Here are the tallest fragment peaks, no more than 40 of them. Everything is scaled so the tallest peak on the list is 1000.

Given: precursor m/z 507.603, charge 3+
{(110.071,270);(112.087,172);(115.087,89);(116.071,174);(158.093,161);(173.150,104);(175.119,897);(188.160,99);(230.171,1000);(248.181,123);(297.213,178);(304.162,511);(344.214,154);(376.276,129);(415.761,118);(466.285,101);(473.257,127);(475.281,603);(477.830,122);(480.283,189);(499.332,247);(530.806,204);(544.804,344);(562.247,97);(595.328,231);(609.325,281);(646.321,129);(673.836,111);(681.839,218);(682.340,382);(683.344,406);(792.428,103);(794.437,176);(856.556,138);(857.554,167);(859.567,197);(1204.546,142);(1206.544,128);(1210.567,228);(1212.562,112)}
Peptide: (tmt)-NEK(tmt)EEEER 0.99
Modifications: a TMT 6/10/11-plex tag on the N-terminus and a TMT 6/10/11-plex tag on K3
Theoretical neutral mass: 1519.7884 Da
Explained intensity: 43%
Bonds covered: 7 of 7
Source protein: GPI mannosyltransferase 3 (GPI10, P30777)
Location: 172-179
Protein's organism: Saccharomyces cerevisiae
Precursor neutral mass: 1519.787 Da
Peak labels: 112.087 [imm R-NH3], 158.093 [y1-NH3], 175.119 [y1], 230.171 [intact tag], 304.162 [y2], 344.214 [b1], 415.761 [b3²⁺], 473.257 [b2], 480.283 [b4²⁺], 544.804 [b5²⁺], 562.247 [y4], 609.325 [b6²⁺]

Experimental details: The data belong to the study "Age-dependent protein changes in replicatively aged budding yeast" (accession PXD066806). The origin of the sample is Saccharomyces cerevisiae. Nuclei isolated with a kit, bead-beaten in urea buffer, reduced, alkylated, methanol/chloroform precipitated, trypsin digested, C18 desalted, TMT labelled and pooled; nano C18 LC, 2 h gradient, Q Exactive HF-X, HCD MS2. The sample: strain: BY4743 (diploid); material: isolated nuclei. The protein sample was treated with trypsin for digestion.